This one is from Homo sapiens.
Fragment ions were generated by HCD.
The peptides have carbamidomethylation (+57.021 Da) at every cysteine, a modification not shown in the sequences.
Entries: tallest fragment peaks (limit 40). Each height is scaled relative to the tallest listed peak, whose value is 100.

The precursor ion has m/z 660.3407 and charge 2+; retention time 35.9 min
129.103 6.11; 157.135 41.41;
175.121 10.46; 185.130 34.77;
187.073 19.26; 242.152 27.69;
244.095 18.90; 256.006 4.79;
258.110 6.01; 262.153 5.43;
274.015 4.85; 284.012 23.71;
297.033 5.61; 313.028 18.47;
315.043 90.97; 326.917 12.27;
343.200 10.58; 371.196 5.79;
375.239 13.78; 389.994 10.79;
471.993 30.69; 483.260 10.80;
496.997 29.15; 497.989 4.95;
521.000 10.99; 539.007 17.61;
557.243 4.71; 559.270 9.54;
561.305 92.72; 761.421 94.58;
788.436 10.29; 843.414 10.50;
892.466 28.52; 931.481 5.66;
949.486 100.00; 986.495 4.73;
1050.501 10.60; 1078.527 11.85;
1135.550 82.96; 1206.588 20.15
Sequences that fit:
1. LAGEGMTVGELSR (99%)
Modified residues: none
Calculated mass: 1318.6551 Da
Share of listed intensity explained: 66%
Bond coverage: 10 of 12
Protein: Modulator of apoptosis 1 (MOAP1, Q96BY2)
Position in protein: 110-122
Taxon: Homo sapiens
Neutral mass: 1318.667 Da
Order not fixed by the main ion series: T7-V8, G9-E10
Interpreted peaks: 157.135 is a2; 175.121 is y1; 185.130 is b2; 187.073 is int. GE; 242.152 is b3; 244.095 is int. GEG; 258.110 is int. AGE; 262.153 is y2; 343.200 is a4; 371.196 is b4; 375.239 is y3; 559.270 is y11-H2O++; 561.305 is y5; 761.421 is y7; 892.466 is y8; 931.481 is y9-H2O; 949.486 is y9; 1078.527 is y10; 1135.550 is y11; 1206.588 is y12